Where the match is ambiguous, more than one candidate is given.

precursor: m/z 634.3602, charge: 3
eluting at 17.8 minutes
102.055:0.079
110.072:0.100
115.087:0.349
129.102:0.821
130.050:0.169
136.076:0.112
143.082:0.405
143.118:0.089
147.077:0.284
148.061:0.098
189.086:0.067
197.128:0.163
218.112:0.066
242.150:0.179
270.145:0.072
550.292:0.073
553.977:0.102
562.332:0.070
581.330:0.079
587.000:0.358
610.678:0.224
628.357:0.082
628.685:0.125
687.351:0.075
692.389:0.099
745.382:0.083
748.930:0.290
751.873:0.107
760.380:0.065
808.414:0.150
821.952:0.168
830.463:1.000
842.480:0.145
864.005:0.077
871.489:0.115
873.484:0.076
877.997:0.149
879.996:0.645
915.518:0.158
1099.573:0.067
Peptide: AAVYLRKPEKERIEAQ
Confidence: firm, 99%
PTMs: none | Elemental formula: C84H141N25O25 | Calculated mass: 1900.0530 Da | Precursor mass error: +3.0 ppm | Intensity explained: 73% | Bonds covered: 10 of 15 | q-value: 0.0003 | Measured neutral mass: 1900.059 Da
Interpreted peaks:
| m/z | ion |
|---|---|
| 830.463 | y13^2+ |
| 879.996 | y14^2+ |
| 143.082 | b2 |
| 587.000 | y14^3+ |
| 115.087 | a2 |
| 748.930 | y12^2+ |
| 147.077 | y1 |
| 610.678 | y15^3+ |
| 242.150 | b3 |
| 130.050 | y1-NH3 |
| 821.952 | y13-NH3^2+ |
| 915.518 | y15^2+ |
| 877.997 | b15^2+ |
| 842.480 | b14^2+ |
| 628.685 | precursor-NH3^3+ |
| 871.489 | y14-NH3^2+ |
| 136.076 | immonium Y |
| 553.977 | y13^3+ |
| 692.389 | y11^2+ |
| 745.382 | y6 |
| 628.357 | precursor-H2O^3+ |
| 102.055 | immonium E |
| 873.484 | y7 |
| 550.292 | y9^2+ |
| 1099.573 | y9 |
| 218.112 | y2 |

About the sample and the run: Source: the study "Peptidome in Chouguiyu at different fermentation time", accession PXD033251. The analysed material came from Siniperca chuatsi. The study profiles the peptidome of Chouguiyu, a traditional fermented mandarin fish, after 0, 4 and 8 days of fermentation, with three samples per time point. It aims to identify ACE inhibitory peptides, their precursor proteins, and the microbes whose proteases may form them. Experimental condition: material: fermented fish (Chouguiyu); treatment: spontaneous fermentation; time: 8 days fermentation; extract: peptide extract (0.01 M HCl, ethanol deproteinised). The analysis was done without digesting the sample with a protease. For these measurements the instrument was Q Exactive HF and fragmentation was done by HCD.